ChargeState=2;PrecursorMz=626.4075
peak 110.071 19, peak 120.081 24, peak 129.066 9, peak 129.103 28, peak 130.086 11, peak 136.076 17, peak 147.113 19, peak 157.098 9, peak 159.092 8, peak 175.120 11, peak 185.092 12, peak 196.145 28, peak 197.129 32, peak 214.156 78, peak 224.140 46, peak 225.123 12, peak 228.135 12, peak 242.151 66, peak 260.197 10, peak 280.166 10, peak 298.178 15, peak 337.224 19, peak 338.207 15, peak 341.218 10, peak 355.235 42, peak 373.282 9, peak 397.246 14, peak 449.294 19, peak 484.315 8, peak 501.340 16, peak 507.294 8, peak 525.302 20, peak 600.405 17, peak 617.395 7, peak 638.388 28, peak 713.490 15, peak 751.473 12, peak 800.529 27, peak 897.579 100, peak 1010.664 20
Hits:
  QLLPSIVQLLK	75%
  QLLPSLVQLLK	20%
Mass alone cannot separate the I and L versions.
Observed mass: 1250.800 Da
Annotated peaks, assuming the first:
mz,ion
129.103,y1-H2O
130.086,y1-NH3
147.113,y1
157.098,internal-PS-CO
185.092,internal-PS
214.156,a2
224.140,b2-H2O
225.123,b2-NH3
228.135,internal-VQ
242.151,b2
260.197,y2
280.166,internal-LPS-H2O
298.178,internal-LPS
337.224,b3-H2O
338.207,b3-NH3
341.218,internal-IVQ
355.235,b3
373.282,y3
397.246,internal-PSIV
449.294,y8²⁺
484.315,y4-NH3
501.340,y4
525.302,internal-PSIVQ
600.405,y5
638.388,internal-PSIVQL
713.490,y6
751.473,b7
800.529,y7
897.579,y8
1010.664,y9

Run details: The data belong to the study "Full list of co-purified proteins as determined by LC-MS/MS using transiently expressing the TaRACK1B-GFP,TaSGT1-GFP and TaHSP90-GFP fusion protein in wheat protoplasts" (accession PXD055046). Organism of origin: Triticum aestivum. Protein cleavage by trypsin. The fragments were produced by HCD.